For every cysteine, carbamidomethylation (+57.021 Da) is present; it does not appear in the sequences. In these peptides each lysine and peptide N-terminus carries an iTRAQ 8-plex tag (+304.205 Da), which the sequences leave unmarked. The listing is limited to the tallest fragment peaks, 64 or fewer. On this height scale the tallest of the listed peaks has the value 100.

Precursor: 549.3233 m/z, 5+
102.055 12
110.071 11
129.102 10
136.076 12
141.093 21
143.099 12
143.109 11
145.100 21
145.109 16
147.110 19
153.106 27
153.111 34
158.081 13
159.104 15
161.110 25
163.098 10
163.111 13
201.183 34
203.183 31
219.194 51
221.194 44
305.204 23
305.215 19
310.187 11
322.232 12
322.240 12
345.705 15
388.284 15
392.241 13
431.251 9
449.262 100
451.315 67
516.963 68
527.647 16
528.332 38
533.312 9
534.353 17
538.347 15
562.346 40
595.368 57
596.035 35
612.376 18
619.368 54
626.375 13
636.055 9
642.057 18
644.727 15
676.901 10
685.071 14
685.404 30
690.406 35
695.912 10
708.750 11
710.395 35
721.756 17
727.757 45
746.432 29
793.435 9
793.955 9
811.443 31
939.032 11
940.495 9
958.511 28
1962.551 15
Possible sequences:
* SGLGAEKTKFTDGSK (99%)
Modifications: only the fixed ones; Calculated monoisotopic mass: 2741.5998 Da; Precursor mass error: -7.2 ppm; Matched intensity: 49%; Observed mass: 2741.580 Da; Order taken from the database: none
Fragment ions:
- Imm-E, 102.055
- whole tag, 305.215
- b1, 392.241
- b2-H2O, 431.251
- b2, 449.262
- y1, 451.315
- a3, 534.353
- y2, 538.347
- b3, 562.346
- y3, 595.368
- b4, 619.368
- b7(2+), 626.375
- y9(3+), 642.057
- b10(3+), 644.727
- b8(2+), 676.901
- y10(3+), 685.071
- y10(3+) 13C, 685.404
- b5, 690.406
- y7(2+), 695.912
- y11(3+), 708.750
- y4, 710.395
- y12(3+), 727.757
- y8(2+), 746.432
- y5-H2O, 793.435
- y5, 811.443
- y6-H2O, 940.495
- y6, 958.511

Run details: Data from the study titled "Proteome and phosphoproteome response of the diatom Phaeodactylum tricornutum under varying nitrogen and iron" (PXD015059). Organism(s): Phaeodactylum tricornutum. MS used: LTQ Orbitrap Velos.